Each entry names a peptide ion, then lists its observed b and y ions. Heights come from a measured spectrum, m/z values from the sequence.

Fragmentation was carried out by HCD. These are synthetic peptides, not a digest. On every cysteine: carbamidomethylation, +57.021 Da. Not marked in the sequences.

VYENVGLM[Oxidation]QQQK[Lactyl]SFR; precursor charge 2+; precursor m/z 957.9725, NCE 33
175.119 42 y(1)
263.139 61 b(2)
392.182 22 b(3)
409.219 71 y(3)
506.225 44 b(4)
609.336 42 y(4)
737.394 37 y(5)
865.453 41 y(6)
993.511 43 y(7)
1140.547 30 y(8)
1310.652 100 y(10)

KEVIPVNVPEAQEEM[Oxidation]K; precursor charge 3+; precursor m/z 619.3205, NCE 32
147.113 85 y(1)
212.099 17 y(3)(2+)
258.145 38 b(2)
284.179 14 b(5)(2+)
294.148 33 y(2)
333.713 4 b(6)(2+)
390.734 10 b(7)(2+)
423.191 11 y(3)
440.269 6 b(8)(2+)
470.297 50 b(4)
489.216 87 y(8)(2+)
538.750 2 y(9)(2+)
552.233 3 y(4)
553.316 3 b(10)(2+)
588.835 2 b(11)(2+)
645.306 7 y(11)(2+)
666.419 23 b(6)
680.292 1 y(5)
751.329 20 y(6)
780.461 100 b(7)
879.530 14 b(8)
977.424 87 y(8)
1076.493 3 y(9)
1176.662 1 b(11)
1190.536 1 y(10)

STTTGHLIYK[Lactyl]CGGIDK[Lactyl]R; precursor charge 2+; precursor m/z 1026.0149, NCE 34
175.119 17 y(1)
375.235 100 y(2)
490.262 6 y(3)
585.263 35 b(6)
660.367 3 y(5)
698.347 37 b(7)
717.389 13 y(6)
811.431 19 b(8)
830.927 5 y(13)(2+)
877.420 3 y(7)
974.494 6 b(9)
1174.610 6 b(10)
1660.848 8 y(13)

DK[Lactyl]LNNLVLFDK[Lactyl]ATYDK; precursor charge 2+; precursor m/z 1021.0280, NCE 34
147.113 10 y(1)
262.140 18 y(2)
316.150 100 b(2)
425.203 18 y(3)
429.234 29 b(3)
526.251 33 y(4)
543.277 7 b(4)
597.288 29 y(5)
657.320 11 b(5)
770.404 20 b(6)
797.404 31 y(6)
869.473 4 b(7)
912.431 30 y(7)
982.557 1 b(8)
1059.499 39 y(8)
1172.583 70 y(9)
1271.652 46 y(10)
1384.736 13 y(11)
1498.779 10 y(12)
1612.822 11 y(13)
1725.906 4 y(14)

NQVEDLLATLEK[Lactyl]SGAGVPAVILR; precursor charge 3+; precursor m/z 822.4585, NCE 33
175.119 18 y(1)
243.109 28 b(2)
288.203 8 y(2)
334.726 7 y(6)(2+)
342.177 14 b(3)
384.261 1 y(7)(2+)
401.287 9 y(3)
471.220 4 b(4)
500.355 5 y(4)
571.393 4 y(5)
586.247 7 b(5)
620.375 2 y(12)(2+)
668.445 100 y(6)
699.331 12 b(6)
767.514 11 y(7)
812.415 12 b(7)
824.535 64 y(8)
883.452 8 b(8)
895.572 19 y(9)
952.594 54 y(10)
984.500 7 b(9)
1039.626 67 y(11)
1097.584 2 b(10)
1226.626 5 b(11)
1239.742 16 y(12)
1368.785 9 y(13)
1481.869 2 y(14)
1582.916 2 y(15)

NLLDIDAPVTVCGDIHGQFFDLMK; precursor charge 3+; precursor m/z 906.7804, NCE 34
147.113 30 y(1)
228.134 100 b(2)
278.153 22 y(2)
341.218 56 b(3)
391.237 22 y(3)
456.245 31 b(4)
506.264 9 y(4)
653.333 6 y(5)
784.355 4 y(13)(2+)
800.401 10 y(6)
833.889 6 y(14)(2+)
884.413 18 y(15)(2+)
928.460 6 y(7)
982.474 28 y(17)(2+)
985.481 43 y(8)
1122.540 26 y(9)
1189.561 6 y(21)(2+)
1235.624 18 y(10)
1407.673 23 y(12)
1567.703 33 y(13)
1666.772 12 y(14)
1767.819 16 y(15)
1963.940 6 y(17)

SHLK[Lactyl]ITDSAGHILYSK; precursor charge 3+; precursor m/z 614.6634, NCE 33
147.113 32 y(1)
199.108 2 y(3)(2+)
225.098 100 b(2)
234.145 32 y(2)
269.653 1 b(4)(2+)
312.192 4 y(5)(2+)
338.182 37 b(3)
376.719 7 b(6)(2+)
380.721 12 y(6)(2+)
397.208 23 y(3)
409.232 11 y(7)(2+)
444.751 4 y(8)(2+)
477.748 3 b(8)(2+)
488.267 12 y(9)(2+)
510.292 26 y(4)
538.298 42 b(4)
541.777 1 b(10)(2+)
545.780 3 y(10)(2+)
596.304 23 y(11)(2+)
610.307 34 b(11)(2+)
623.376 22 y(5)
651.382 20 b(5)
652.846 9 y(12)(2+)
666.849 15 b(12)(2+)
723.391 11 b(13)(2+)
752.430 6 b(6)
752.904 6 y(13)(2+)
760.435 10 y(6)
804.923 1 b(14)(2+)
809.446 6 y(14)(2+)
817.457 22 y(7)
867.457 11 b(7)
888.494 8 y(8)
954.489 6 b(8)
975.526 11 y(9)
1025.526 3 b(9)
1082.548 22 b(10)
1090.553 19 y(10)
1191.600 27 y(11)
1219.607 1 b(11)
1304.684 14 y(12)

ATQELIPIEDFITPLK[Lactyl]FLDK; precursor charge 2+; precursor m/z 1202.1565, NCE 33
147.113 51 y(1)
173.092 17 b(2)
262.140 27 y(2)
301.151 30 b(3)
375.224 11 y(3)
430.193 95 b(4)
522.292 24 y(4)
543.277 71 b(5)
722.408 16 y(5)
932.545 100 y(7)
1033.593 45 y(8)
1293.745 16 y(10)
1747.952 25 y(14)

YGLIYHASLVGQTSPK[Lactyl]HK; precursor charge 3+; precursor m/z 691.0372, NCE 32
147.113 100 y(1)
221.092 34 b(2)
284.172 46 y(2)
291.174 8 y(4)(2+)
334.176 44 b(3)
334.690 19 y(5)(2+)
447.260 4 b(4)
449.243 5 y(7)(2+)
453.229 9 b(8)(2+)
477.754 20 y(8)(2+)
484.288 4 y(3)
527.288 49 y(9)(2+)
559.306 3 b(10)(2+)
581.341 53 y(4)
587.816 2 b(11)(2+)
610.324 4 b(5)
627.346 4 y(11)(2+)
662.865 6 y(12)(2+)
668.373 43 y(5)
731.394 15 y(13)(2+)
745.886 4 b(14)(2+)
747.382 32 b(6)
769.420 44 y(6)
812.926 44 y(14)(2+)
818.420 12 b(7)
869.468 6 y(15)(2+)
897.479 12 y(7)
905.452 15 b(8)
926.010 4 y(16)(2+)
954.500 82 y(8)
1018.536 47 b(9)
1053.569 11 y(9)
1117.604 38 b(10)
1166.653 8 y(10)
1174.625 2 b(11)
1253.685 10 y(11)
1302.684 2 b(12)
1324.722 11 y(12)
1490.764 2 b(14)

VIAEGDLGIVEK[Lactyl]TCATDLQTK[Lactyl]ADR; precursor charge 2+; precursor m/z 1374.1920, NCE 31
175.119 68 y(1)
213.160 35 b(2)
284.197 41 b(3)
290.146 32 y(2)
361.183 89 y(3)
413.239 20 b(4)
470.261 17 b(5)
561.299 28 y(4)
585.288 76 b(6)
662.347 86 y(5)
698.372 66 b(7)
755.393 98 b(8)
790.405 62 y(6)
826.401 5 y(13)(2+)
868.477 100 b(9)
890.923 14 y(14)(2+)
903.489 30 y(7)
922.951 4 b(17)(2+)
967.546 31 b(10)
996.999 6 y(16)(2+)
1018.516 50 y(8)
1025.510 7 y(17)(2+)
1096.589 17 b(11)
1119.564 71 y(9)
1190.601 57 y(10)
1296.705 8 b(12)
1651.796 1 y(13)

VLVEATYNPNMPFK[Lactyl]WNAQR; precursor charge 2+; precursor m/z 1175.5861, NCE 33
175.119 49 y(1)
213.160 56 b(2)
303.178 12 y(2)
312.228 16 b(3)
374.215 13 y(3)
488.258 22 y(4)
674.337 27 y(5)
874.453 18 y(6)
1118.574 88 y(8)
1363.658 13 y(10)
1460.710 100 y(11)
1574.753 34 y(12)

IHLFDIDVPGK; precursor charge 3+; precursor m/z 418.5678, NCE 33
147.113 15 y(1)
151.097 3 y(3)(2+)
204.134 32 y(2)
251.150 60 b(2)
301.187 100 y(3)
313.668 1 b(5)(2+)
364.234 39 b(3)
400.255 11 y(4)
511.303 4 b(4)
515.282 10 y(5)
626.330 27 b(5)
739.414 2 b(6)
854.441 6 b(7)